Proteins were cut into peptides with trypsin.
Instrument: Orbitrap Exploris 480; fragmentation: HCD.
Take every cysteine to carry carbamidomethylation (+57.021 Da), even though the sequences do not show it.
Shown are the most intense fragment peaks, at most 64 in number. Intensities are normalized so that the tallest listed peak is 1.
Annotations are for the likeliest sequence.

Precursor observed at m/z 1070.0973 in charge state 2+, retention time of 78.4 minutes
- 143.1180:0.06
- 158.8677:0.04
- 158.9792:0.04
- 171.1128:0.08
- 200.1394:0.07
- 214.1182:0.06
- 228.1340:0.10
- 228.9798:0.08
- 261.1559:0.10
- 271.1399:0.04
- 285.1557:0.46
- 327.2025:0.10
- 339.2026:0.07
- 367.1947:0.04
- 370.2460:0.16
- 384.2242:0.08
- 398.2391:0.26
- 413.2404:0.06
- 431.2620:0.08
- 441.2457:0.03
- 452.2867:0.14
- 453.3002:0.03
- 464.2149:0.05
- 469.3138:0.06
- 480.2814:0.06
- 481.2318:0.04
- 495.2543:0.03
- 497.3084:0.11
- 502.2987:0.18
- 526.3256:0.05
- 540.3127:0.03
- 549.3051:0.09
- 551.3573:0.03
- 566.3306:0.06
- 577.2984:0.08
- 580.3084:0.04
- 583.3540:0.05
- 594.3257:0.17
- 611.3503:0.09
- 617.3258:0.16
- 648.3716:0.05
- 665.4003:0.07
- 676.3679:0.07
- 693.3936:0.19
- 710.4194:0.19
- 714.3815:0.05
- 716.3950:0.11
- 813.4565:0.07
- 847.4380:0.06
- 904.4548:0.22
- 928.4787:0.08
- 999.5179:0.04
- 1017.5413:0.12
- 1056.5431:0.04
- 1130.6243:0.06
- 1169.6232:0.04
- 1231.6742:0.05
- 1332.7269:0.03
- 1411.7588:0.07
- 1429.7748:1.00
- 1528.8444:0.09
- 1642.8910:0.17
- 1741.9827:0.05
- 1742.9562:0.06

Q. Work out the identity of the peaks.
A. 261.1559 [y3] | 431.2620 [y5] | 502.2987 [y6] | 617.3258 [y7] | 716.3950 [y8] | 847.4380 [y9] | 904.4548 [y10] | 1017.5413 [y11] | 1130.6243 [y12] | 1231.6742 [y13] | 1332.7269 [y14] | 1429.7748 [y15] | 1528.8444 [y16] | 1642.8910 [y17] | 171.1128 [b2] | 285.1557 [b3] | 398.2391 [b4] | 497.3084 [b5] | 611.3503 [b6] | 710.4194 [b7] | 1411.7588 [y15-H2O] | 480.2814 [b5-NH3] | 594.3257 [b6-NH3] | 693.3936 [b7-NH3] | 143.1180 [a2] | 370.2460 [a4] | 469.3138 [a5] | 583.3540 [a6] | 200.1394 [internal-LN-CO] | 214.1182 [internal-VN] | 228.1340 [internal-LN] | 327.2025 [internal-NLV] | 413.2404 [internal-PTTL] | 441.2457 [internal-NLVN] | 526.3256 [internal-PTTLL]

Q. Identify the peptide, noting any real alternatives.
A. GLNLVNVPTTLLGMVDAGIGGK
Estimated probability: 99%
Alternatives: none found

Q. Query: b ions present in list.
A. b2, b3, b4, b5, b6 and b7.

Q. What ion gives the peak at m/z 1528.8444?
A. m/z: 1528.8444 | Ion: y16 | Description: the last 16 residues (VPTTLLGMVDAGIGGK), charge 1+